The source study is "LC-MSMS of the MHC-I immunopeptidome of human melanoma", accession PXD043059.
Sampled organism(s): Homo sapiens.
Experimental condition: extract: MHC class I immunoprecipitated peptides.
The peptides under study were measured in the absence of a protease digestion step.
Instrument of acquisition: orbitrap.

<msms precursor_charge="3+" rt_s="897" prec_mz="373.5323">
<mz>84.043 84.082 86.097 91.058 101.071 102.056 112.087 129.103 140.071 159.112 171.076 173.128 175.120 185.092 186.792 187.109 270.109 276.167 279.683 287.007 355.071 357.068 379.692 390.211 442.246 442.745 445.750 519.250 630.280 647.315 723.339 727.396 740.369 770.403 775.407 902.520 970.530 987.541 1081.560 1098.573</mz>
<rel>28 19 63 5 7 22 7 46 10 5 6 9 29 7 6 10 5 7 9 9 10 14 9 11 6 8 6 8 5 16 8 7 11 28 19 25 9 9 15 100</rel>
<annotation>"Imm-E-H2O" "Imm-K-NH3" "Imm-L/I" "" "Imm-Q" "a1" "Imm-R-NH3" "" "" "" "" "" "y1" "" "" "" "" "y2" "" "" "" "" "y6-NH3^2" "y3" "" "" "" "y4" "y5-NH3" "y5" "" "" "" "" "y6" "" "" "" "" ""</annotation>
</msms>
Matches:
1) ETIKQENTR: almost certain
Elemental formula: C45H79N15O18
Monoisotopic mass: 1117.5728 Da
Intensity explained: 39%
Bond coverage: 6 of 8
Protein: Kinetochore protein NDC80 homolog (NDC80, O14777)
Position in protein: 343-351
Species: Homo sapiens
Precursor neutral mass: 1117.575 Da